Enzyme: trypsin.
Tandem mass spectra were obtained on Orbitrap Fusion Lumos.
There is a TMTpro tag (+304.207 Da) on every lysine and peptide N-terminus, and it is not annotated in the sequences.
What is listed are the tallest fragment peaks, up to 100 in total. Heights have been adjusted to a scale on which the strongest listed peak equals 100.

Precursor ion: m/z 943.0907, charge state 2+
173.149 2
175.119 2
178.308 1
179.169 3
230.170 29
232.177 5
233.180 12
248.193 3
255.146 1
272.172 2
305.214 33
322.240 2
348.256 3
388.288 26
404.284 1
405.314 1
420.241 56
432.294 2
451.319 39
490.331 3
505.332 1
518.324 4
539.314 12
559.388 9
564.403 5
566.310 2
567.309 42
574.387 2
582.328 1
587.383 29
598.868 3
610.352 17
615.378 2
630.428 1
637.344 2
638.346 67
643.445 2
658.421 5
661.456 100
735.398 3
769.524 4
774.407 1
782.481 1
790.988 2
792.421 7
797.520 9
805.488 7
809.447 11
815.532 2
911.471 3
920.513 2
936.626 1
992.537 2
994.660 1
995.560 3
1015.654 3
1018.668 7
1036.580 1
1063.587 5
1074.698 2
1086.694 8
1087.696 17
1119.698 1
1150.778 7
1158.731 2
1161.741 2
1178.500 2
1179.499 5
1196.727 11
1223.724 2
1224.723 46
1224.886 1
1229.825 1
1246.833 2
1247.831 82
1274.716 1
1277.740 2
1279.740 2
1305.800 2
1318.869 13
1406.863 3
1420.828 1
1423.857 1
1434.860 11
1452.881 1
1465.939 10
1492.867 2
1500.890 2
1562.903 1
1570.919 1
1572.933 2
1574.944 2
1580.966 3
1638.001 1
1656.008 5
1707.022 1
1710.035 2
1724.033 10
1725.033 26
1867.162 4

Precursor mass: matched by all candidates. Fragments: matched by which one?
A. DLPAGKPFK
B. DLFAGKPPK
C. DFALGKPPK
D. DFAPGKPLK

D
In terms of matched b and y ions, the counts are 4 for A, 4 for B, 8 for C and 14 for D.

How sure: 0.99
Marked peaks: 661.46 = y3, 1247.83 = y6, 638.35 = b3, 420.24 = b1, 1224.72 = b6, 567.31 = b2, 451.32 = y1, 305.21 = intact tag, 587.38 = internal-PGK, 610.35 = a3, 1318.87 = y7, 539.31 = a2, 1196.73 = a6, 1434.86 = b8, 1465.94 = y8, 797.52 = internal-PGKPL, 1150.78 = y5, 792.42 = b5, 658.42 = internal-APGK, 564.40 = y2, 490.33 = internal-GK, 735.40 = b4, 1406.86 = a8, 643.45 = y3-H2O, 774.41 = b5-H2O